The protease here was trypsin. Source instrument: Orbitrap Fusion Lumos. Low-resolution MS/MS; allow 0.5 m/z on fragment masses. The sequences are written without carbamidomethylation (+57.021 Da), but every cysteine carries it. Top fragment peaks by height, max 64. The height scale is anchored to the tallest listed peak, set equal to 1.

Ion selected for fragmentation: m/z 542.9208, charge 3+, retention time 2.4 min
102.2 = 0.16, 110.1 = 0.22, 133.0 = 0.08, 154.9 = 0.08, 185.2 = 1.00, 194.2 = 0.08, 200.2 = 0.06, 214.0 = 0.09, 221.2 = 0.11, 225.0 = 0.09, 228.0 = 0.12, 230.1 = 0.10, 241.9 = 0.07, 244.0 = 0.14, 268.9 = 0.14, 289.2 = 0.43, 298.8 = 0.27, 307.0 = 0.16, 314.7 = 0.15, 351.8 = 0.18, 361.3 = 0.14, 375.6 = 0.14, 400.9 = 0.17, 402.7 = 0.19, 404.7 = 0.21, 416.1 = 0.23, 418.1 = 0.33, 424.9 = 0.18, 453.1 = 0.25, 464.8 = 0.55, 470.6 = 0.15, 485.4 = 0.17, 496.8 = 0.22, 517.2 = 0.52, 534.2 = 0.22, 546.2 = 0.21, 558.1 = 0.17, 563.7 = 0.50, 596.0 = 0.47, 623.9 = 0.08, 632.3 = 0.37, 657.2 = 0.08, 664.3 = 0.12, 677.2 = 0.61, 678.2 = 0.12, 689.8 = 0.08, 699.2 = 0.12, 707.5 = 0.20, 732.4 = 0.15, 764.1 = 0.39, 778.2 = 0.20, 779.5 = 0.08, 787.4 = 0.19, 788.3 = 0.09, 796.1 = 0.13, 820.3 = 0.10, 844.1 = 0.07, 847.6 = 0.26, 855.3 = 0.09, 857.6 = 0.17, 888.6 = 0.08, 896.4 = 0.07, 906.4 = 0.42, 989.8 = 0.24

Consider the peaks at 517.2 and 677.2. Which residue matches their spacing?
The distance between the peaks is 160.0, which fits the residue mass of cysteine (C) with carbamidomethylation, 160.0.

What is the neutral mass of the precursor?
From (m/z − 1.00728) × 3 we get 1625.741 Da.

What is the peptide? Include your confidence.
VISHHM(+15.99)QTCVENR
Confidence: 99%

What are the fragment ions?
  289.2 y2
  418.1 y3
  517.2 y4
  677.2 y5
  778.2 y6
  906.4 y7
  596.0 y9 2+
  664.3 y10 2+
  764.1 y12 2+
  361.3 b6 2+
  416.1 b7-H2O 2+
  185.2 a2
  110.1 imm H
  678.2 y5 iso1

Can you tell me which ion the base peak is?
mz=185.2; ion=a2; description=the first 2 residues (VI), charge 1+, minus CO

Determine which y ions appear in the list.
y2, y3, y4, y5, y6, y7, y9, y10 and y12.

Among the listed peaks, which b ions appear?
b6.